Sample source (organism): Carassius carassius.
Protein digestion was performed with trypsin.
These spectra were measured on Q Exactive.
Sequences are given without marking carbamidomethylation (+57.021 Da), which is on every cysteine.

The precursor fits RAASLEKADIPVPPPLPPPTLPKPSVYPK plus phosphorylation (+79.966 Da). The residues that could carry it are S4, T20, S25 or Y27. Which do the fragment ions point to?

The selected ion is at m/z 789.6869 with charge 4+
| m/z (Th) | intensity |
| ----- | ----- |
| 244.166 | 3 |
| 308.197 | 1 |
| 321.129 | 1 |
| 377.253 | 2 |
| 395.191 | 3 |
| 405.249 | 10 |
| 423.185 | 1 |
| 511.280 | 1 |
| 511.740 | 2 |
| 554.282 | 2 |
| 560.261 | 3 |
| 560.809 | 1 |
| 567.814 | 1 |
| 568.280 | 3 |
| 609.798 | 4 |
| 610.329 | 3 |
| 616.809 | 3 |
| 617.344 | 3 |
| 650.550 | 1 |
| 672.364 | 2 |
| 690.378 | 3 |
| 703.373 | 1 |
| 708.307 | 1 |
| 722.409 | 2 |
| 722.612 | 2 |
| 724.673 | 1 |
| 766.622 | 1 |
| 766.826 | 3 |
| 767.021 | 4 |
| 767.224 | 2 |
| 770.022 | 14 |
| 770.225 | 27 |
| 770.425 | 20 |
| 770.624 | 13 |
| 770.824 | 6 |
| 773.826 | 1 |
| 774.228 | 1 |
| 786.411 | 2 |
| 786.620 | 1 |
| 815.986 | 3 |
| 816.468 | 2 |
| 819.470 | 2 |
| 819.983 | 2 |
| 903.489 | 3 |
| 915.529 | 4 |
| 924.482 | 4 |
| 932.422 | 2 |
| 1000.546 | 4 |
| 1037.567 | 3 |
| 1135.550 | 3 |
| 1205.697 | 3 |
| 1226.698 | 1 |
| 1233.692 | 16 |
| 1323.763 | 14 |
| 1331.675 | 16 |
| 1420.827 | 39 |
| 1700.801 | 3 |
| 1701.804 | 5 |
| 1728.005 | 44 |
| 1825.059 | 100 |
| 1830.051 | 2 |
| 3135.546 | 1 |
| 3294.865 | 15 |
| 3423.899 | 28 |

The modification sits at S4, so the peptide is RAAS(ph)LEKADIPVPPPLPPPTLPKPSVYPK. On the basis of y13 at 1420.827, y16 at 1728.005 and y17 at 1825.059, the site that fits is S4, not T20. y13 at 1420.827, y16 at 1728.005 and y17 at 1825.059 can be matched with the modification on S4, but not with it on S25. y13 at 1420.827, y16 at 1728.005 and y17 at 1825.059 will fit S4 but will not fit Y27.

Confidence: 0.99
Assigned peaks: 244.166 [y2] | 308.197 [PPL internal] | 405.249 [PPPL internal] | 511.740 [b9^2] | 567.814 [b11-H3PO4^2] | 568.280 [b10^2] | 610.329 [b6-H3PO4] | 616.809 [b11^2] | 617.344 [b12-H3PO4^2] | 672.364 [y6-H2O] | 690.378 [y6] | 708.307 [b6] | 815.986 [y15^2] | 819.470 [b16-H3PO4^2] | 915.529 [y8] | 924.482 [b9-H3PO4] | 1000.546 [y28^3] | 1037.567 [b10-H3PO4] | 1135.550 [b10] | 1226.698 [y11] | 1233.692 [b23^2] | 1323.763 [y12] | 1331.675 [b12] | 1420.827 [y13] | 1728.005 [y16] | 1825.059 [y17]